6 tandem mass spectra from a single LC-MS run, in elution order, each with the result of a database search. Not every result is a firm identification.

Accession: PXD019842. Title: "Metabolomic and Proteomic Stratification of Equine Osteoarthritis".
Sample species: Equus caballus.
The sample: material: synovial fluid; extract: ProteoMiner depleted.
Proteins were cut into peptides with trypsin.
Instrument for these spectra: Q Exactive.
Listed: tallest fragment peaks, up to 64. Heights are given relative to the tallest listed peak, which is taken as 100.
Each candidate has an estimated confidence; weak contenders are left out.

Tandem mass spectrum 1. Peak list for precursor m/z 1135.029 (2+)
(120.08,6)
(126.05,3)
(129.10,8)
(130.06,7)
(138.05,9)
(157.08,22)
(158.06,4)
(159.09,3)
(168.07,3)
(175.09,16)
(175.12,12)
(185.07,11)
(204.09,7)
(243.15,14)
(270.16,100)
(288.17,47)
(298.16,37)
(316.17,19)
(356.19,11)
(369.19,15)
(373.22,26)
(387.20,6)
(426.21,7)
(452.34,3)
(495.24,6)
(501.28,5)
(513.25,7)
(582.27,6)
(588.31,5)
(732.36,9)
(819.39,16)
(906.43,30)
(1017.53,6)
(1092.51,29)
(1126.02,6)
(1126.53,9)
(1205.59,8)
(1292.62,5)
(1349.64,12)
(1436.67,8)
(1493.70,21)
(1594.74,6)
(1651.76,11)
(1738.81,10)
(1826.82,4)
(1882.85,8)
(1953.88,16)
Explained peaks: 175.12 y1 +R; 373.22 y3 +PT; 501.28 y4 +Q; 588.31 y5 +S; 732.36 y7 +GS; 819.39 y8 +S; 906.43 y9 +S; 1092.51 y10 +W; 1205.59 y11 +I; 1292.62 y12 +S; 1349.64 y13 +G; 1436.67 y14 +S; 1493.70 y15 +G; 1651.76 y17 +GT; 1738.81 y18 +S; 1882.85 y20 +GS; 1953.88 y21 +A; 316.17 b2 +W[Oxidation]I; 387.20 b3 +A; 356.19 y3-NH3; 298.16 b2-H2O; 369.19 b3-H2O; 426.21 b4-H2O; 513.25 b5-H2O; 175.09 a1; 288.17 a2; 1126.02 p-H2O(2+); 159.09 immonium W; 1126.53 p-H2O(2+) isotope
Interpretation: W[Oxidation]IAGSSGTGSGSIWSSGSSQPTR [75%]

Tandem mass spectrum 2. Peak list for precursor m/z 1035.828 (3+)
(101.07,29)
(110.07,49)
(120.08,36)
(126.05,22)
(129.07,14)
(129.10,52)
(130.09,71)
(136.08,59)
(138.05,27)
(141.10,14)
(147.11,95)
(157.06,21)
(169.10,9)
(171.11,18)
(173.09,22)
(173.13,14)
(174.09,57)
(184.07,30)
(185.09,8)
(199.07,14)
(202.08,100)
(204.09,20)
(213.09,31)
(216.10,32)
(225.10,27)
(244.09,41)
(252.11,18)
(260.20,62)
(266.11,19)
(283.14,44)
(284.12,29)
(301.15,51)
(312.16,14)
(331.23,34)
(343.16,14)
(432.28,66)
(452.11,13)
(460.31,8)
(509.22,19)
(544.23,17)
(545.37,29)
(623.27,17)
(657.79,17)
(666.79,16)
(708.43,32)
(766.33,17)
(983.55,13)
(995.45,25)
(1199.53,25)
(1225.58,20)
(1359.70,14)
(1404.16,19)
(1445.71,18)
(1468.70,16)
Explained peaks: 147.11 y1 +K; 260.20 y2 +L; 331.23 y3 +A; 432.28 y4 +T; 545.37 y5 +I; 708.43 y6 +Y; 983.55 y8 +FQ; 202.08 b2 +NS; 301.15 b3 +V; 544.23 b5 +NE; 995.45 b9; 623.27 b11(2+) +VE[Cation:Na]; 666.79 b12(2+) +S; 1199.53 b22(2+); 129.10 y1-H2O; 130.09 y1-NH3; 184.07 b2-H2O; 283.14 b3-H2O; 284.12 b3-NH3; 657.79 b12-H2O(2+); 174.09 a2; 173.09 int(TA); 216.10 int(SQ); 225.10 int(SH); 244.09 int(NE); 252.11 int(HN); 343.16 int(VNE); 101.07 immonium Q; 110.07 immonium H; 120.08 immonium F; 136.08 immonium Y
Interpretation: NSVNELSHNVESISQSSSSNFQYITALK with a sodium ion in place of a proton (+21.982 Da); the site is not settled [90%]
Organism: Equus caballus

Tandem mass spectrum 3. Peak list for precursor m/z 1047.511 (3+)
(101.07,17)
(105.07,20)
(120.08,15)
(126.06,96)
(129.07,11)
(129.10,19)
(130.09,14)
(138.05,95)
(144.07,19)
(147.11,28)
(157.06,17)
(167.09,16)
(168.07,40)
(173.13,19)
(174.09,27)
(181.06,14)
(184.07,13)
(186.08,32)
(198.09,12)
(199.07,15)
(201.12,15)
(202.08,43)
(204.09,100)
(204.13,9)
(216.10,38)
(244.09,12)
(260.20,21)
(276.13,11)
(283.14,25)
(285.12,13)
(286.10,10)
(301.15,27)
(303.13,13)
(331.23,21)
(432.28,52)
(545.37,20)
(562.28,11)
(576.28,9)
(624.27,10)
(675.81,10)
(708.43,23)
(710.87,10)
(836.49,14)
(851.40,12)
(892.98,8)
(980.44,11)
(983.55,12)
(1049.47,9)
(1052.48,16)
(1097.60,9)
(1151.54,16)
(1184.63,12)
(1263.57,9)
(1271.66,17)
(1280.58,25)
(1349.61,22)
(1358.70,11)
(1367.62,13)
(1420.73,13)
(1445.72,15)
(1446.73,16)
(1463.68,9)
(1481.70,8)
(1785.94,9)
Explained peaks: 147.11 y1 +K; 260.20 y2 +L; 331.23 y3 +A; 432.28 y4 +T; 545.37 y5 +I; 708.43 y6 +Y; 836.49 y7 +Q; 983.55 y8 +F; 1097.60 y9 +N; 1184.63 y10 +S; 1271.66 y11 +S; 1358.70 y12 +S; 1445.72 y13 +S; 202.08 b2 +NS; 301.15 b3 +V; 1052.48 b9; 1151.54 b10 +V; 576.28 b10(2+); 1280.58 b11 +E; 1367.62 b12 +S; 129.10 y1-H2O; 130.09 y1-NH3; 184.07 b2-H2O; 283.14 b3-H2O; 1349.61 b12-H2O; 675.81 b12-NH3(2+); 1463.68 b13-NH3; 174.09 a2; 173.13 int(LS-CO); 198.09 int(SQ-H2O); 201.12 int(LS); 216.10 int(SQ); 244.09 int(NE); 276.13 int(FQ); 285.12 int(SQS-H2O); 303.13 int(SQS); 101.07 immonium Q; 120.08 immonium F; 1446.73 y13 isotope
Interpretation: NSVNELSH[Carbamidomethyl]NVESISQSSSSNFQYITALK [55%]; else NSVNE[Carbamidomethyl]LSHNVESISQSSSSNFQYITALK [10%]
The site of the modification is ambiguous.

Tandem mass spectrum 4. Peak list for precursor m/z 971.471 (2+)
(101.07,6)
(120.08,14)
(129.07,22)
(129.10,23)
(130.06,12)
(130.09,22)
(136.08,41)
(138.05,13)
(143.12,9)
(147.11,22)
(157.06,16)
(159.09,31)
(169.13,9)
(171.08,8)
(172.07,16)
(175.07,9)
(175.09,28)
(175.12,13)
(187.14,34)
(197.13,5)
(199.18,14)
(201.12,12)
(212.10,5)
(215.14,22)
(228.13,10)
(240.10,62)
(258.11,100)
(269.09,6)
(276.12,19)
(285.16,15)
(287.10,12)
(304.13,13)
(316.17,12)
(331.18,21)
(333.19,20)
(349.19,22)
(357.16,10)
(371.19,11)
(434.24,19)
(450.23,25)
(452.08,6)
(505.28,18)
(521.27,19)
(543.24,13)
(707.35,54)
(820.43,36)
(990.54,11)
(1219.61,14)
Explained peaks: 147.11 y1 +K; 333.19 y2 +W; 434.24 y3 +T; 505.28 y4 +A; 707.35 y5 +W[Oxidation]; 820.43 y6 +I; 990.54 y8 +GI; 1219.61 y10 +DN; 175.07 b2 +SS; 276.12 b3 +T; 129.10 y1-H2O; 130.09 y1-NH3; 316.17 y2-NH3; 157.06 b2-H2O; 258.11 b3-H2O; 371.19 b4-H2O; 543.24 b6-NH3; 172.07 int(NG); 187.14 int(TL-CO); 197.13 int(TL-H2O); 215.14 int(TL); 228.13 int(LN); 285.16 int(LNG); 287.10 int(DNG); 136.08 immonium Y; 159.09 immonium W
Interpretation: SSTLNGYDNGIIW[Oxidation]ATWK [45%]; else SSTLNGYDNGIIWATW[Oxidation]K [25%]
The site of the modification is ambiguous.

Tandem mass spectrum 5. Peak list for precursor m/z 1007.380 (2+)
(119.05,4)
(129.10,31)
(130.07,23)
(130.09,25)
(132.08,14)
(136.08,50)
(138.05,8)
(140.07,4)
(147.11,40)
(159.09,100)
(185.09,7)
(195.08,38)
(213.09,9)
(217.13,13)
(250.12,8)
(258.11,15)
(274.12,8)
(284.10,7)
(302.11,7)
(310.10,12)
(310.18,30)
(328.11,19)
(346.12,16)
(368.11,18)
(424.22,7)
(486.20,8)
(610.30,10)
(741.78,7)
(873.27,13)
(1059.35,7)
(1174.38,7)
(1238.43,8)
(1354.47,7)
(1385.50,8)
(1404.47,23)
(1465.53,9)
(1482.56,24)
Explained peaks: 147.11 y1 +K; 310.18 y2 +Y; 424.22 y3 +N; 610.30 y4 +W; 1238.43 y9; 1385.50 y10 +F; 1482.56 y11 +P; 741.78 y11(2+); 346.12 b3 +ETD; 1404.47 b11; 129.10 y1-H2O; 130.09 y1-NH3; 1465.53 y11-NH3; 213.09 b2-H2O; 328.11 b3-H2O; 274.12 int(DW-CO); 302.11 int(DW); 136.08 immonium Y; 159.09 immonium W
Interpretation: ETDWPFC[Carbamidomethyl]SDEDWNYK, carrying a sodium ion in place of a proton (+21.982 Da) at an undetermined site [90%]
Organism: Equus caballus

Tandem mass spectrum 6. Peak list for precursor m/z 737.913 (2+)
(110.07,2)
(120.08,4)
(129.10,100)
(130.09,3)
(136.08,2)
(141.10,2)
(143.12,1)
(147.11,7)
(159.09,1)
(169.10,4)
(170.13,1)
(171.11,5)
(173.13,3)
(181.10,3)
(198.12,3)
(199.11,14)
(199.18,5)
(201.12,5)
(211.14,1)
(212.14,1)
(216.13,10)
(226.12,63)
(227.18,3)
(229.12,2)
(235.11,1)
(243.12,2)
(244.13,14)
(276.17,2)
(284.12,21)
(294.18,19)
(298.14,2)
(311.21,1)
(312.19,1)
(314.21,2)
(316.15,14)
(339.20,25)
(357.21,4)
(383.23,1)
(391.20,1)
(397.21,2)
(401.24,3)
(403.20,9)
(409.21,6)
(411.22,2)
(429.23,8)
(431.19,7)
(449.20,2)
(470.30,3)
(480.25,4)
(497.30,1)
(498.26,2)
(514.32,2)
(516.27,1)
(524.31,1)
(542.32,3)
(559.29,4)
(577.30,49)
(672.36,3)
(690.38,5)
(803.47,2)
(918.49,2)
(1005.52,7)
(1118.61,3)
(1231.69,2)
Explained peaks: 147.11 y1 +K; 294.18 y2 +F; 409.21 y3 +D; 480.25 y4 +A; 577.30 y5 +P; 690.38 y6 +L; 803.47 y7 +L; 918.49 y8 +D; 1005.52 y9 +S; 1118.61 y10 +L; 1231.69 y11 +L; 244.13 b2 +[Carbamidomethyl]-VS; 357.21 b3 +L; 470.30 b4 +L; 672.36 b6 +SD; 130.09 y1-NH3; 276.17 y2-H2O; 391.20 y3-H2O; 559.29 y5-H2O; 226.12 b2-H2O; 339.20 b3-H2O; 129.10 a1; 216.13 a2; 141.10 int(PA-CO); 169.10 int(PA); 173.13 int(SL-CO); 199.18 int(LL-CO); 201.12 int(SL); 211.14 int(LP); 227.18 int(LL); 229.12 int(DL); 284.12 int(PAD); 298.14 int(LSD-H2O); 314.21 int(SLL); 316.15 int(LSD); 397.21 int(LPAD); 401.24 int(SLLS); 429.23 int(LLSD); 431.19 int(PADF); 120.08 immonium F
Interpretation: [Carbamidomethyl]-VSLLSDLLPADFK [70%]